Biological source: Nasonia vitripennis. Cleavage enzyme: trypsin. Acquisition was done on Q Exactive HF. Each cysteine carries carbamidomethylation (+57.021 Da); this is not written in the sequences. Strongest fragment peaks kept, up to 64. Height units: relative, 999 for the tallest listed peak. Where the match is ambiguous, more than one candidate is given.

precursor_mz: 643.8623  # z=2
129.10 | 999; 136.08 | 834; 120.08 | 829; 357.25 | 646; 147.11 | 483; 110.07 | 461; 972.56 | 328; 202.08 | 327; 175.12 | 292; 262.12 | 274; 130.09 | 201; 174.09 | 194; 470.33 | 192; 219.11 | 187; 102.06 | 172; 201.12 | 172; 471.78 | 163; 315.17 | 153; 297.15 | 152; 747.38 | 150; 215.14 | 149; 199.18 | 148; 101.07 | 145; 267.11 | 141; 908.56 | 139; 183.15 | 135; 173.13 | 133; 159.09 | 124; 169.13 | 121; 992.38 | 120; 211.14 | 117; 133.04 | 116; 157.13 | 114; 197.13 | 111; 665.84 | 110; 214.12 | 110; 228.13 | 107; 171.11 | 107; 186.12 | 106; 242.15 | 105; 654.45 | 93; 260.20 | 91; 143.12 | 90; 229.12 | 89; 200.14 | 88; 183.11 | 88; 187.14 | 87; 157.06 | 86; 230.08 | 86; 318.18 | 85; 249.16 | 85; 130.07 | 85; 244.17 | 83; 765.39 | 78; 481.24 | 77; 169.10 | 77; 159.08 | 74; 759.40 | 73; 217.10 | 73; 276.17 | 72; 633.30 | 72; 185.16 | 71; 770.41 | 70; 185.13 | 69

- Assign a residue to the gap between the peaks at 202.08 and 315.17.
  The observed gap, 113.09, agrees with the residue mass of leucine or isoleucine (L/I), 113.08.

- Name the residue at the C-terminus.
  The residue is lysine (K).

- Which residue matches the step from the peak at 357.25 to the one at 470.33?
  Observed difference: 113.08. Matching residue: leucine or isoleucine (L/I). Residue mass: 113.08.

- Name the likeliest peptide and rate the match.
  1. NSLGNM[Oxidation]ALLPLK (very strong)

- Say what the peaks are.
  {"129.10": "y(1)-H2O+", "130.09": "y(1)-NH3+", "147.11": "y(1)+", "174.09": "a(2)+", "202.08": "b(2)+", "260.20": "y(2)+", "297.15": "b(3)-H2O+", "315.17": "b(3)+", "357.25": "y(3)+", "470.33": "y(4)+", "654.45": "y(6)+", "972.56": "y(9)+"}